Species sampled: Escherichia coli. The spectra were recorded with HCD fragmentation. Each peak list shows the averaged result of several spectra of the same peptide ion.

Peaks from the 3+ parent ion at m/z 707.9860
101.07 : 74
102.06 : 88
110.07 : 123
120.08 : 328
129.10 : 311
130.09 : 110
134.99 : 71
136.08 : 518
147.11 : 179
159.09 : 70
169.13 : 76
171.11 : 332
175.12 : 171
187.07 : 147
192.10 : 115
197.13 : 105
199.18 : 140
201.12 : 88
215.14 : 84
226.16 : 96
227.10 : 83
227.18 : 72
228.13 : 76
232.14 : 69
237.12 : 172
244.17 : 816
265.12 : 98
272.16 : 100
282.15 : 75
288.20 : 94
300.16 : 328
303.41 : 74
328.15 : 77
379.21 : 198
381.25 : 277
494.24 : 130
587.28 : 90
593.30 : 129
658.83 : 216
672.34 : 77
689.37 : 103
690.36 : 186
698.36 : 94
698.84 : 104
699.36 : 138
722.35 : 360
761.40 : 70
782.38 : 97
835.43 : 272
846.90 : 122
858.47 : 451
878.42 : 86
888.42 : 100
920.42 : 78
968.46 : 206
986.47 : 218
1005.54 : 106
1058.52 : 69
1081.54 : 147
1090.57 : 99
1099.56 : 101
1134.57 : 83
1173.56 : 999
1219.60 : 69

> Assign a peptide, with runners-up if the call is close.
* YTM[Oxidation]EGDQFEK[Acetyl]IEVDFGR | 0.98

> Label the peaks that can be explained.
101.07: Q immonium; 102.06: E immonium; 120.08: F immonium; 136.08: Y immonium; 175.12: y(1); 232.14: y(2); 237.12: a(2); 265.12: b(2); 379.21: y(3); 494.24: y(4); 593.30: y(5); 722.35: y(6); 782.38: y(13)-H2O++; 835.43: y(7); 846.90: y(14)-H2O++; 920.42: y(15)-H2O++; 1005.54: y(8)

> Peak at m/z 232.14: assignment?
Peak at m/z 232.14, assigned y(2): the last 2 residues (GR), charge 1+.

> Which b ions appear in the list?
b2.

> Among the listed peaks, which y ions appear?
y1, y2, y3, y4, y5, y6, y7 and y8.